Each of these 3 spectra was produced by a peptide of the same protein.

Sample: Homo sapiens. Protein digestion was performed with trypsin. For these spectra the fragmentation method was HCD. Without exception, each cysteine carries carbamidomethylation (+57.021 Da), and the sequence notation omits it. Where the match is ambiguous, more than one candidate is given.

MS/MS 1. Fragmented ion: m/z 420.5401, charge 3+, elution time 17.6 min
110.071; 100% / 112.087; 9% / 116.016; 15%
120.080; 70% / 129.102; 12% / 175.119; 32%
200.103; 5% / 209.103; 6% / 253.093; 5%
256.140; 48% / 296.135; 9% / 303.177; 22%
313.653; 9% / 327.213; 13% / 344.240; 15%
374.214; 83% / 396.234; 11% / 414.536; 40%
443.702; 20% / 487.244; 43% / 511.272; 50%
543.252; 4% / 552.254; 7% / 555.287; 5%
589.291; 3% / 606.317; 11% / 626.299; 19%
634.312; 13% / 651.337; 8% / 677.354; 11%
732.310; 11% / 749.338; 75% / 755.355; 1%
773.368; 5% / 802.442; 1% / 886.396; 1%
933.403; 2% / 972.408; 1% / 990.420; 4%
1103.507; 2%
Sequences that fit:
1) RLGCFDHAQR [99%]
Annotated peaks: 110.07 [immonium H], 374.21 [y3], 749.34 [b6], 120.08 [immonium F], 511.27 [y4], 256.14 [y4++], 487.24 [b4], 414.54 [parent-H2O+++], 175.12 [y1], 303.18 [y2], 443.70 [b7++], 626.30 [y5], 634.31 [b5], 327.21 [b3], 732.31 [b6-NH3], 606.32 [a5], 313.65 [y5++], 112.09 [immonium R-NH3], 552.25 [y9++], 209.10 [HA internal], 773.37 [y6], 200.10 [AQ internal], 253.09 [DH internal], 990.42 [y8], 543.25 [b9++], 1103.51 [y9], 933.40 [y7], 886.40 [b7], 972.41 [y8-H2O], 755.36 [y6-H2O]

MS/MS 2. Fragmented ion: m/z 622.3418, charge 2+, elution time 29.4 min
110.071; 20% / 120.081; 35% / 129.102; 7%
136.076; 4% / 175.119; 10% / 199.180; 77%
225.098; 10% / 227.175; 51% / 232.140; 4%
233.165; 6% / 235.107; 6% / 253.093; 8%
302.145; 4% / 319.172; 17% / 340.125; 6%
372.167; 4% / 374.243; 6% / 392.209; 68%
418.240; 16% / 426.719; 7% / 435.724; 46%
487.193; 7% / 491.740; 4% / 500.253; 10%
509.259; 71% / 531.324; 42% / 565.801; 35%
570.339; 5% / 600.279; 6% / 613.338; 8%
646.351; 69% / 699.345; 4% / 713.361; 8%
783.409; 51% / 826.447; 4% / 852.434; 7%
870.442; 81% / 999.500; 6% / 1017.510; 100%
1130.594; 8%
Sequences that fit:
1) LLFSHDLVSGR [99%]
Annotated peaks: 1017.51 [y9], 870.44 [y8], 199.18 [a2], 509.26 [y9++], 646.35 [y6], 392.21 [y7++], 783.41 [y7], 227.18 [b2], 435.72 [y8++], 531.32 [y5], 120.08 [immonium F], 565.80 [y10++], 110.07 [immonium H], 319.17 [y3], 418.24 [y4], 175.12 [y1], 500.25 [y9-H2O++], 225.10 [SH internal], 1130.59 [y10], 713.36 [b6], 613.34 [parent-H2O++], 253.09 [HD internal], 487.19 [FSHD internal], 426.72 [y8-H2O++], 852.43 [y8-H2O], 340.13 [SHD internal], 999.50 [y9-H2O], 235.11 [FS internal], 374.24 [b3], 232.14 [y2], 372.17 [FSH internal], 302.15 [y3-NH3], 826.45 [b7]

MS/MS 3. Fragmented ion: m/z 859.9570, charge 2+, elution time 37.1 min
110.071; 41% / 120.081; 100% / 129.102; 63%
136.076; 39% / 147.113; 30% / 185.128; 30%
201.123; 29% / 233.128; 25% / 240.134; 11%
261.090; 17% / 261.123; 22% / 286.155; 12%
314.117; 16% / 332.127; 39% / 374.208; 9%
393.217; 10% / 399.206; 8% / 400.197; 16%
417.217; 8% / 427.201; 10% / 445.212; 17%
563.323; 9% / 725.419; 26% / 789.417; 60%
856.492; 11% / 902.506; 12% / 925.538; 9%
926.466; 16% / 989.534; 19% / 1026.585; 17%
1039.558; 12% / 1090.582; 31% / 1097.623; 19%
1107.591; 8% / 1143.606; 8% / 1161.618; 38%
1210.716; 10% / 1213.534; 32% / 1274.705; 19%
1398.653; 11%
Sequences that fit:
1) EMALLATSLPEGIM(+15.99)VK [99%]
Annotated peaks: 129.10 [y1-H2O], 789.42 [y7], 332.13 [b3], 1161.62 [y11], 1090.58 [y10], 147.11 [y1], 725.42 [y7-CH4SO], 1097.62 [y11-CH4SO], 989.53 [y9], 1274.71 [y12], 1026.59 [y10-CH4SO], 445.21 [b4], 261.09 [b2], 314.12 [b3-H2O], 902.51 [y8], 393.22 [y3], 427.20 [b4-H2O], 563.32 [y5], 925.54 [y9-CH4SO], 417.22 [a4], 1143.61 [y11-H2O]

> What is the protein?
(E3-independent) E2 ubiquitin-conjugating enzyme (UBE2O, Q9C0C9).

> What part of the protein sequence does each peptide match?
LLFSHDLVSGR (59-69), RLGCFDHAQR (338-347), EMALLATSLPEGIMVK (961-976).

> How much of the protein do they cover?
Covered residues: 37/1292 (3%).